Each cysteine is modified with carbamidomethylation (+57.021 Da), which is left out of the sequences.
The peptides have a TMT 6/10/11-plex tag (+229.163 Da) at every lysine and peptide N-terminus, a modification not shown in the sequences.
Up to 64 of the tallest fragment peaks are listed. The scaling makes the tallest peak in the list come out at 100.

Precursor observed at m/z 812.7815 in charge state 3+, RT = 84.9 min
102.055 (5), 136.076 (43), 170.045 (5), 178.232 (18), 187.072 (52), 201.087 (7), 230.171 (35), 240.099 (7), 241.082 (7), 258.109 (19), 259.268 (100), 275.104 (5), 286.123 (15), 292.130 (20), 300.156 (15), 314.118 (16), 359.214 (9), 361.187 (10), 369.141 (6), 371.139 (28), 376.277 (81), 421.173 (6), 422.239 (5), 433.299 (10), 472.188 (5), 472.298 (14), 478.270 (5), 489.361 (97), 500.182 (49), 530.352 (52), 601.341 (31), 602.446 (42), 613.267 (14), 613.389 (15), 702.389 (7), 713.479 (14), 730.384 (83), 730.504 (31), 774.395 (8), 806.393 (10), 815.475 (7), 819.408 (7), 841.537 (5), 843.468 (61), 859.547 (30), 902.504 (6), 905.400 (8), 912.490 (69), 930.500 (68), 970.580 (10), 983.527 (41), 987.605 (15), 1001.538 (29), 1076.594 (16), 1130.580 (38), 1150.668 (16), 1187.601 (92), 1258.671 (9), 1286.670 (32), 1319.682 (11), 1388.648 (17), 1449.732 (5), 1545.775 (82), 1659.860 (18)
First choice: ELEELSAEGVYQEQILK - very strong
Mass error: +1.0 ppm
Explained intensity: 67%
Species: Bacillus subtilis
Observed mass: 2435.323 Da
Fragment ions:
102.055	imm(E)
136.076	imm(Y)
187.072	int(EG)
201.087	int(AE)
230.171	intact tag
240.099	int(QE-H2O)
258.109	int(QE)
292.130	int(YQ)
359.214	b1
376.277	y1
421.173	int(YQE)
472.298	b2
489.361	y2
601.341	b3
602.446	y3
702.389	a4
713.479	y4-NH3
730.384	b4
730.504	y4
815.475	a5
841.537	y5-H2O
843.468	b5
859.547	y5
902.504	a6
912.490	b6-H2O
930.500	b6
970.580	y6-NH3
983.527	b7-H2O
987.605	y6
1001.538	b7
1130.580	b8
1150.668	y7
1187.601	b9
1258.671	a10
1286.670	b10
1449.732	b11

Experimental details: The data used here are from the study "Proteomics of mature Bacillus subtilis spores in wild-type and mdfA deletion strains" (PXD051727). Organism(s): Bacillus subtilis PY79. The sample: strain: PY79; material: mature spores; extract: high pH reversed-phase peptide fraction; fraction: 2. The proteins underwent trypsin digestion. Measurements were performed with Orbitrap Fusion as the instrument.